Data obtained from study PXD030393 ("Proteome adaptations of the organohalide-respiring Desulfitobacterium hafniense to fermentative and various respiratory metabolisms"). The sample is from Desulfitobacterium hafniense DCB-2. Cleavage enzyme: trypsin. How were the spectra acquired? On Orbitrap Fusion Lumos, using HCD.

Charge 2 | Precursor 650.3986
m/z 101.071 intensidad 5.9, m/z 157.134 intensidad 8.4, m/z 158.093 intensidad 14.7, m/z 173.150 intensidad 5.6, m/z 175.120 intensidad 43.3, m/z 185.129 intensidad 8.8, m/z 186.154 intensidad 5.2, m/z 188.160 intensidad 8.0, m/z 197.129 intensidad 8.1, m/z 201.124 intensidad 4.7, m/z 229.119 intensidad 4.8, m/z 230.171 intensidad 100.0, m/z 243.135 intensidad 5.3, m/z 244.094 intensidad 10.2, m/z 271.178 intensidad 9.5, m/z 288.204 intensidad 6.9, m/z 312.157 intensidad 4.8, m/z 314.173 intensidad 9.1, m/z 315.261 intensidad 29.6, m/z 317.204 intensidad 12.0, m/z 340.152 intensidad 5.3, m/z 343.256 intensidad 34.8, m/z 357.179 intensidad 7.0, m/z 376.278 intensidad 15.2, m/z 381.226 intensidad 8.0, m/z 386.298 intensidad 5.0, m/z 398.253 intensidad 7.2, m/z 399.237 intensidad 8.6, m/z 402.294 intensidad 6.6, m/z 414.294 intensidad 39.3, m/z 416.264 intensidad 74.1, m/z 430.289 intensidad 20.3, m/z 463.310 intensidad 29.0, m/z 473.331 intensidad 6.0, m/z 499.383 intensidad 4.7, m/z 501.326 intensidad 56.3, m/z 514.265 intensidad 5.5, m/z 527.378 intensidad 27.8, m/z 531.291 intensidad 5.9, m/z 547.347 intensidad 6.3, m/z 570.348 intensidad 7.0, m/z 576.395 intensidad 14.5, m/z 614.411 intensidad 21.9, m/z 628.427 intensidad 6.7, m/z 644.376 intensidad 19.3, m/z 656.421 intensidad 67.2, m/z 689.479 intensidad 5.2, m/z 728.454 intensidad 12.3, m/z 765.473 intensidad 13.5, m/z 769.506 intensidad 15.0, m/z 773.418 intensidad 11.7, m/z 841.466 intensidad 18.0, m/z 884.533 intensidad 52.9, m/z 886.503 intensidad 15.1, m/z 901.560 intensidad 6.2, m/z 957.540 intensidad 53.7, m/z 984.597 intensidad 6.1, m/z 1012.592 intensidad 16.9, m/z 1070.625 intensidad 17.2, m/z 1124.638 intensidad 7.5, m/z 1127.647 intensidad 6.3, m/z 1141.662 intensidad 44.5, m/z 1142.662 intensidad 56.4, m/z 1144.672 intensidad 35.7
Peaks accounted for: 101.07: immonium Q, 157.13: int. AI-CO, 158.09: y1-NH3, 175.12: y1, 185.13: int. AI, 201.12: int. ID-CO, 229.12: int. ID, 230.17: intact tag, 243.14: int. IE, 244.09: int. DQ, 271.18: y2-NH3, 288.20: y2, 314.17: int. AIE, 315.26: a1, 343.26: b1, 357.18: int. IDQ, 386.30: a2, 398.25: y3-H2O, 399.24: y3-NH3, 414.29: b2, 416.26: y3, 499.38: a3, 514.27: y4-NH3, 527.38: b3, 531.29: y4, 628.43: a4, 644.38: y5, 656.42: b4, 769.51: b5, 773.42: y6, 884.53: b6, 886.50: y7, 957.54: y8, 984.60: a7, 1012.59: b7
Proposed sequence: [TMT6plex]-IAIEIDQIR (99%)
Modifications: a TMT 6/10/11-plex tag on the N-terminus | Formula: C55[13C]4H103N14[15N]O17 | Monoisotopic mass: 1298.7761 Da | Explained intensity: 62% | Measured neutral mass: 1298.783 Da | Order not fixed by the main ion series: none